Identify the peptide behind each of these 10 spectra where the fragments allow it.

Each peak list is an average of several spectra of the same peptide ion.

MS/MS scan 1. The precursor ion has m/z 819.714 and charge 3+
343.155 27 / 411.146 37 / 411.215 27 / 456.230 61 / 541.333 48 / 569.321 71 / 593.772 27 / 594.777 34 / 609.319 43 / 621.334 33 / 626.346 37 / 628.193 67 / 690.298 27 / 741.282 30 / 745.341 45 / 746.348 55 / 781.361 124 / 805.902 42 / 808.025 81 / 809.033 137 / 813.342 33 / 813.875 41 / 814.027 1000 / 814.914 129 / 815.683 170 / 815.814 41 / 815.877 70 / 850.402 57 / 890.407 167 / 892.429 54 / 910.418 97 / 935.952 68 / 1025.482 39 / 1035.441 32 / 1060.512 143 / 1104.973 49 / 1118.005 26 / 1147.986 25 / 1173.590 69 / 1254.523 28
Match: QPSDC[Carbamidomethyl]GLLREDYLEC[Carbamidomethyl]LHHSK, probability 0.90
Matched peaks: [(621.334, "y5"), (781.361, "y6"), (910.418, "y7"), (593.772, "y9^2"), (850.402, "y13^2"), (411.146, "b4-NH3"), (628.193, "b6-NH3"), (741.282, "b7-NH3"), (1254.523, "b11-NH3"), (1035.441, "b17-NH3^2"), (814.027, "p-NH3^3")]

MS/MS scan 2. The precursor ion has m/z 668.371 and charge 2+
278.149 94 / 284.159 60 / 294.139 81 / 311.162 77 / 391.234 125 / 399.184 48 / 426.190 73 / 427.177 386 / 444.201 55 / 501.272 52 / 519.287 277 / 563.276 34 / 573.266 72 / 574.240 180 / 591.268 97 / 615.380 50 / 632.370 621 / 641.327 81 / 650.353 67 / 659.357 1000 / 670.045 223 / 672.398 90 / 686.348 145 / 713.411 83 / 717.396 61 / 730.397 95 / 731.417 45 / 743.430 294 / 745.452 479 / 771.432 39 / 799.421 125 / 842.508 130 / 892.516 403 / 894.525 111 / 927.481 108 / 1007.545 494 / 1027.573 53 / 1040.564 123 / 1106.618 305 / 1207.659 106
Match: QTVDFLIQLMK, probability 0.99
Matched peaks: [(278.149, "y2"), (391.234, "y3"), (519.287, "y4"), (632.370, "y5"), (745.452, "y6"), (892.516, "y7"), (1007.545, "y8"), (1106.618, "y9"), (1207.659, "y10"), (444.201, "b4"), (591.268, "b5"), (501.272, "y4-H2O"), (311.162, "b3-H2O"), (426.190, "b4-H2O"), (427.177, "b4-NH3"), (574.240, "b5-NH3"), (799.421, "b7-H2O"), (927.481, "b8-H2O"), (1040.564, "b9-H2O"), (563.276, "a5"), (659.357, "p-H2O^2")]

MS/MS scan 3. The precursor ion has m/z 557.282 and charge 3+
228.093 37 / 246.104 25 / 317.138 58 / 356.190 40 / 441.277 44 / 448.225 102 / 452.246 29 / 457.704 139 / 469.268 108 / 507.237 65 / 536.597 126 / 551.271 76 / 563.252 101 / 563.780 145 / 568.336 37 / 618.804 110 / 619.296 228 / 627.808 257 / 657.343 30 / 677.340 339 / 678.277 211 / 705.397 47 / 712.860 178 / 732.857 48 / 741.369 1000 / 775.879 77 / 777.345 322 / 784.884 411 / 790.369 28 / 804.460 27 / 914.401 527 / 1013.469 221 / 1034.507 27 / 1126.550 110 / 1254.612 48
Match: TSGAVQLVHVDDLC[Carbamidomethyl]R, probability 0.99
Matched peaks: [(448.225, "y3"), (563.252, "y4"), (678.277, "y5"), (777.345, "y6"), (914.401, "y7"), (457.704, "y7^2"), (1013.469, "y8"), (507.237, "y8^2"), (1126.550, "y9"), (563.780, "y9^2"), (1254.612, "y10"), (627.808, "y10^2"), (677.340, "y11^2"), (712.860, "y12^2"), (741.369, "y13^2"), (784.884, "y14^2"), (246.104, "b3"), (317.138, "b4"), (657.343, "b7"), (618.804, "y10-H2O^2"), (619.296, "y10-NH3^2"), (732.857, "y13-NH3^2"), (775.879, "y14-H2O^2"), (228.093, "b3-H2O"), (551.271, "p-H2O^3"), (356.190, "int(GAVQ)")]

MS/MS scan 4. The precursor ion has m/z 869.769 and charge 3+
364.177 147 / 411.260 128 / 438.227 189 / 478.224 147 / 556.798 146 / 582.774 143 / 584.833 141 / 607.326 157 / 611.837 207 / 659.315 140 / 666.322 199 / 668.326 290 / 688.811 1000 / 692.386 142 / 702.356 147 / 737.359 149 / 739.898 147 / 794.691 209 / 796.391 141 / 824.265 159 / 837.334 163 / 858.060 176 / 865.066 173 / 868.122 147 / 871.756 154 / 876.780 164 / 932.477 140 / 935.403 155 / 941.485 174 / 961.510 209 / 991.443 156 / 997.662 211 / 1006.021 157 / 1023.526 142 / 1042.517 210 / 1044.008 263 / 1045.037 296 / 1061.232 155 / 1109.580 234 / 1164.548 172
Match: SSYIAPDLLASIPDPGAMAAAAWYR, probability 0.60
Matched peaks: [(666.322, "y5"), (737.359, "y6"), (1164.548, "y11"), (582.774, "y11^2"), (688.811, "y13^2"), (364.177, "int(SYI)")]

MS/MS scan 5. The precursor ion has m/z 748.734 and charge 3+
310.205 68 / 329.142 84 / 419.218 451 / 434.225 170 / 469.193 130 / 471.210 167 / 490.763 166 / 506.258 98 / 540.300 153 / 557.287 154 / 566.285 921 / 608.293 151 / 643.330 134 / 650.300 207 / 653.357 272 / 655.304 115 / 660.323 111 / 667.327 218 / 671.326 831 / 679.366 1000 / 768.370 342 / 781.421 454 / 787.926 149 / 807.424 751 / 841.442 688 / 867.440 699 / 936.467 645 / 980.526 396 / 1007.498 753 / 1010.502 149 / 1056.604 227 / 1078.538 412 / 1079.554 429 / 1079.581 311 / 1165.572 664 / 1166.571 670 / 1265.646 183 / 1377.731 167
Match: SLVGAENPVLVSAAEQIFSAGGK, probability 0.99
Matched peaks: [(419.218, "y5"), (566.285, "y6"), (679.366, "y7"), (807.424, "y8"), (936.467, "y9"), (1007.498, "y10"), (1078.538, "y11"), (1165.572, "y12"), (1377.731, "y14"), (557.287, "b6"), (671.326, "b7"), (768.370, "b8"), (867.440, "b9"), (980.526, "b10"), (1079.581, "b11"), (643.330, "a7"), (310.205, "int(PVL)"), (329.142, "int(AEQ)"), (1079.554, "y11 iso1"), (1166.571, "y12 iso1")]

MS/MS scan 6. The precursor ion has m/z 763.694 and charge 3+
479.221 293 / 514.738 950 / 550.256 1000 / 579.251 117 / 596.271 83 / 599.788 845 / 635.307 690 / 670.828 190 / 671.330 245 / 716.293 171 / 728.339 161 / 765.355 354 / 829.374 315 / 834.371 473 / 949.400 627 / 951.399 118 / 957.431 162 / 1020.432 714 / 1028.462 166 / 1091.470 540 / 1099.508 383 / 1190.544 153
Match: RMDPESIQAAVAADAPSSEESK, probability 0.90
Matched peaks: [(579.251, "y5"), (834.371, "y8"), (949.400, "y9"), (1020.432, "y10"), (1091.470, "y11"), (1190.544, "y12"), (716.293, "b6"), (829.374, "b7"), (957.431, "b8"), (479.221, "b8^2"), (1028.462, "b9"), (514.738, "b9^2"), (1099.508, "b10"), (550.256, "b10^2"), (599.788, "b11^2"), (635.307, "b12^2"), (670.828, "b13^2"), (728.339, "b14^2"), (671.330, "b13^2 iso1")]

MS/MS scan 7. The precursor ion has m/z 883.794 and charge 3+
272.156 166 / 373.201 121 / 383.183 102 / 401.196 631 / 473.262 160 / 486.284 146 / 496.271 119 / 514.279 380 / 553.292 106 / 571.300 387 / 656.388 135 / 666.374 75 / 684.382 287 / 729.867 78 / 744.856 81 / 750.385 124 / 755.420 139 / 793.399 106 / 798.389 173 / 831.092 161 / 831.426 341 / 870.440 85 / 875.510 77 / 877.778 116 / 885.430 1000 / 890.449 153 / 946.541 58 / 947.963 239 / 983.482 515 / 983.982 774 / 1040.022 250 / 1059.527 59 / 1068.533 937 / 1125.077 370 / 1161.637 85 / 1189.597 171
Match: SALELGIADAIHC[Carbamidomethyl]HGGTATLTQIATK, probability 0.90
Matched peaks: [(875.510, "y8"), (946.541, "y9"), (1161.637, "y12"), (729.867, "y14^2"), (798.389, "y15^2"), (890.449, "y17^2"), (947.963, "y18^2"), (983.482, "y19^2"), (1040.022, "y20^2"), (1068.533, "y21^2"), (1125.077, "y22^2"), (1189.597, "y23^2"), (793.399, "y23^3"), (831.092, "y24^3"), (272.156, "b3"), (401.196, "b4"), (514.279, "b5"), (571.300, "b6"), (684.382, "b7"), (755.420, "b8"), (870.440, "b9"), (744.856, "b14^2"), (1059.527, "y21-H2O^2"), (383.183, "b4-H2O"), (496.271, "b5-H2O"), (553.292, "b6-H2O"), (666.374, "b7-H2O"), (373.201, "a4"), (486.284, "a5"), (656.388, "a7"), (877.778, "p-H2O^3"), (831.426, "y24^3 iso1"), (983.982, "y19^2 iso1")]

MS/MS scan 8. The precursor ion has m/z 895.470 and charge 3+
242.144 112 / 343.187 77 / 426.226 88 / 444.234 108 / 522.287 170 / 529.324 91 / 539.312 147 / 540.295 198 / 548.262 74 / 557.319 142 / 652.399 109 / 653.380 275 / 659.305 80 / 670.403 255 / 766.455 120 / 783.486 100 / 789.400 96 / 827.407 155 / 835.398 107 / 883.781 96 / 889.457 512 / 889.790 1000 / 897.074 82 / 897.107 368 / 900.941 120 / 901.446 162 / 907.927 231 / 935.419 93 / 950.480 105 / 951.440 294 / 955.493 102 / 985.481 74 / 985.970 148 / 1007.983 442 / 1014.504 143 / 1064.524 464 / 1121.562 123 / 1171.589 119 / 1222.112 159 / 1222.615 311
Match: QLTTLILSGC[Carbamidomethyl]SFHGTIPDELGSLPK, probability 0.90
Matched peaks: [(955.493, "y9"), (907.927, "y17^2"), (951.440, "y18^2"), (1007.983, "y19^2"), (1064.524, "y20^2"), (1171.589, "y22^2"), (1222.112, "y23^2"), (242.144, "b2"), (444.234, "b4"), (557.319, "b5"), (670.403, "b6"), (783.486, "b7"), (426.226, "b4-H2O"), (539.312, "b5-H2O"), (540.295, "b5-NH3"), (652.399, "b6-H2O"), (653.380, "b6-NH3"), (766.455, "b7-NH3"), (529.324, "a5"), (889.457, "p-H2O^3"), (889.790, "p-H2O^3 iso1"), (1222.615, "y23^2 iso1")]

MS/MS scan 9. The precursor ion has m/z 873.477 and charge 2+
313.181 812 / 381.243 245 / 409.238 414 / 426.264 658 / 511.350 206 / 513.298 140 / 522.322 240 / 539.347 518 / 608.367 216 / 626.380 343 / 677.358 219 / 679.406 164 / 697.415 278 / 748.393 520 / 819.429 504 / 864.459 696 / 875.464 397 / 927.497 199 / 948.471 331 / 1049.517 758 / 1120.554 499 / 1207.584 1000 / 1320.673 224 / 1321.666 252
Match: QAILLSATEAAEM[Oxidation]ILR, probability 0.99
Matched peaks: [(677.358, "y5"), (748.393, "y6"), (819.429, "y7"), (948.471, "y8"), (1049.517, "y9"), (1120.554, "y10"), (1207.584, "y11"), (1320.673, "y12"), (313.181, "b3"), (426.264, "b4"), (539.347, "b5"), (626.380, "b6"), (697.415, "b7"), (927.497, "b9"), (409.238, "b4-NH3"), (522.322, "b5-NH3"), (608.367, "b6-H2O"), (679.406, "b7-H2O"), (511.350, "a5"), (864.459, "p-H2O^2"), (1321.666, "y12 iso1")]

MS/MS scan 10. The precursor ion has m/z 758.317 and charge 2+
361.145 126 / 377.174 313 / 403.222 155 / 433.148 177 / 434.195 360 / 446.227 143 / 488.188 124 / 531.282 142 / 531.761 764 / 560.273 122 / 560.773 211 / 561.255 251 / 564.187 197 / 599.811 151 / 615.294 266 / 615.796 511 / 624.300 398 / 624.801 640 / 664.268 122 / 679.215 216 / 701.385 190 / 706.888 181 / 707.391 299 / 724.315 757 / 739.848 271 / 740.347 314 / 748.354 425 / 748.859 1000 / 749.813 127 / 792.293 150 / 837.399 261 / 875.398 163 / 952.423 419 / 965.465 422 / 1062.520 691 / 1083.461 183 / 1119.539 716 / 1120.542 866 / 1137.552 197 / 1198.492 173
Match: STEDMDIYDAAER, probability 0.99
Matched peaks: [(446.227, "y4"), (561.255, "y5"), (724.315, "y6"), (837.399, "y7"), (952.423, "y8"), (1083.461, "y9"), (1198.492, "y10"), (664.268, "y11^2"), (433.148, "b4"), (564.187, "b5"), (679.215, "b6"), (792.293, "b7")]

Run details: Sample organism: Zea mays. Fragmentation was carried out by CID.